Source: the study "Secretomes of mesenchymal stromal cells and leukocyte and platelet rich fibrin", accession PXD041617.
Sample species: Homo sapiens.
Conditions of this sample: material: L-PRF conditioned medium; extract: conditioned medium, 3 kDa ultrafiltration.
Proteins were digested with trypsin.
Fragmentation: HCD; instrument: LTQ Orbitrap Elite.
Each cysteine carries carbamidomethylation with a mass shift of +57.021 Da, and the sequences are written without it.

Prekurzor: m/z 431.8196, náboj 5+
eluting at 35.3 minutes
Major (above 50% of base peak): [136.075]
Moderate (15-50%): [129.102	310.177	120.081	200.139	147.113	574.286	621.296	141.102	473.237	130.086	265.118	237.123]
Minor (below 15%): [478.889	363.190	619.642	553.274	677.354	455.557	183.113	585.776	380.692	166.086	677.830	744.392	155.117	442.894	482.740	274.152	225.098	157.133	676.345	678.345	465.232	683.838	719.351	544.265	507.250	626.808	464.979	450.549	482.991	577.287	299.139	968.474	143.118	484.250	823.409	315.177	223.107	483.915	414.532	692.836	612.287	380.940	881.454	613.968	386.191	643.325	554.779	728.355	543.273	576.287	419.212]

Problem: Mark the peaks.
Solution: y1 +K 147.113, y2 +Y 310.177, y3 +Y 473.237, y3^2+ 237.123, y4 +T 574.286, y6 +GI 744.392, y7 +H 881.454, y8 +S 968.474, y9^2+ +H 553.274, y10^2+ +F 626.808, y15^3+ 619.642, y16^3+ +A 643.325, y1-H2O 129.102, y1-NH3 130.086, y9-H2O^2+ 544.265, a2 200.139, int(HS) 225.098, int(YT) 265.118, int(ASR) 315.177, Imm-F 120.081, Imm-Y 136.075

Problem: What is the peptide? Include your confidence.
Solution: NLASRPYTFHSHGITYYK
Confidence: 0.99
Other candidates: none in contention

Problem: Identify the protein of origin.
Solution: Ceruloplasmin (CP, P00450), residues 111 to 128.